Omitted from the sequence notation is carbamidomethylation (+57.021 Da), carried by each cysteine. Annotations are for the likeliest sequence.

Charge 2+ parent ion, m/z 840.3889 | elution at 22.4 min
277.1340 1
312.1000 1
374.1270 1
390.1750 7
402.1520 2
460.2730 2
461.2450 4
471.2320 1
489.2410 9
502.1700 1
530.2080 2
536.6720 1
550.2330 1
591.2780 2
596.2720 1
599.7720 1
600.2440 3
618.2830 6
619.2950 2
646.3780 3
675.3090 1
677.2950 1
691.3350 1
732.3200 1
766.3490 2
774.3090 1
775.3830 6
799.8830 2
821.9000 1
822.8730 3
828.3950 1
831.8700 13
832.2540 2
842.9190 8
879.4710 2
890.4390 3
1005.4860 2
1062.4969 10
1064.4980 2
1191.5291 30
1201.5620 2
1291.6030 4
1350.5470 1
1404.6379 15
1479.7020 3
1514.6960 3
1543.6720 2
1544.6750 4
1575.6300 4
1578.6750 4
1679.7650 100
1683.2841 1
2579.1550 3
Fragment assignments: 460.2730 -> y(4), 646.3780 -> y(6) +SV, 890.4390 -> y(8) +DE, 1062.4969 -> y(10) +GD, 1191.5291 -> y(11) +E, 596.2720 -> y(11)^2, 1404.6379 -> y(13) +NV, 390.1750 -> b(3) +FQN, 489.2410 -> b(4) +V, 618.2830 -> b(5) +E, 675.3090 -> b(6) +G, 1514.6960 -> y(14)-H2O, 471.2320 -> b(4)-H2O, 461.2450 -> a(4), 831.8700 -> p-NH3^2, 1679.7650 -> p
Proposed peptide: FQNVEGDDESVELAK, 0.99
Molecular formula: C71H110N18O29; Precursor mass error: -3.2 ppm; Share of listed intensity explained: 72%; Cleavages seen: 8 of 14; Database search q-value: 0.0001; Source protein: Mannitol-1-phosphate 5-dehydrogenase (PDIGIT_LOCUS10693, A0A9W4XR37); Position in protein: 338-352; Protein's organism: Periconia digitata; Measured neutral mass: 1678.763 Da; Stretches of unproven order: F1-Q2, D8-E9, S10-V11, E12-K15

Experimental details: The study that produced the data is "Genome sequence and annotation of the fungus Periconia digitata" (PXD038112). Sample source (organism): Periconia digitata. Sample conditions: strain: Y3 (CNCM I-4278); material: mycelium. Digestion: trypsin. Measurements were performed with timsTOF Pro as the instrument.